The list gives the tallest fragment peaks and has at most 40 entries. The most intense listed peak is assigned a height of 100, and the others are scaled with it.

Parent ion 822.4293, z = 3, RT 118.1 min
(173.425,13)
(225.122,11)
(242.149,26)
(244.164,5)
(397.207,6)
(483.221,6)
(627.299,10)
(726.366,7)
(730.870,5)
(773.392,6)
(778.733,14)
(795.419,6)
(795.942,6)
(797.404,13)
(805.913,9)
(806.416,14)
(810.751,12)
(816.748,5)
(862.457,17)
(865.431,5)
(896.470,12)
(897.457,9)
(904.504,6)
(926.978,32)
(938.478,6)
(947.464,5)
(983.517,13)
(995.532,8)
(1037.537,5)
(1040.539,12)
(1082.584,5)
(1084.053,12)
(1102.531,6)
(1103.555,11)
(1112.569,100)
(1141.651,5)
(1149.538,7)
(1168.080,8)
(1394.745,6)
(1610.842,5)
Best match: LQGSNIEISEGVDKVVAVTESYK - firm, 99%
Modifications: none
Chemical formula: C107H177N27O39
Calculated mass: 2464.2697 Da
Share of listed intensity explained: 74%
Backbone bonds with an ion: 14 of 22
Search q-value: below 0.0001
Neutral mass: 2464.266 Da
Matched peaks:
ion	m/z
y21++	1112.57
y17++	926.98
b2+	242.15
y16++	862.46
y15++ isotope	806.42
y18++	983.52
y7+	797.40
y8+	896.47
y19++	1040.54
y20++	1084.05
b2-NH3+	225.12
y21-H2O++	1103.56
y5+	627.30
y15++	805.91
y9+	995.53
y22-NH3++	1168.08
y6+	726.37
b5-NH3+	483.22
y3+	397.21
y13+	1394.75
y15+	1610.84
parent-NH3+++	816.75

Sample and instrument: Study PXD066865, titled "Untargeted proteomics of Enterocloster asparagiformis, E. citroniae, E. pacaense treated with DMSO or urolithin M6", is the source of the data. Recorded for this sample: material: cell lysate; treatment: vehicle (DMSO); time: 4 h. The proteins underwent trypsin digestion. Instrument of acquisition: Orbitrap Fusion.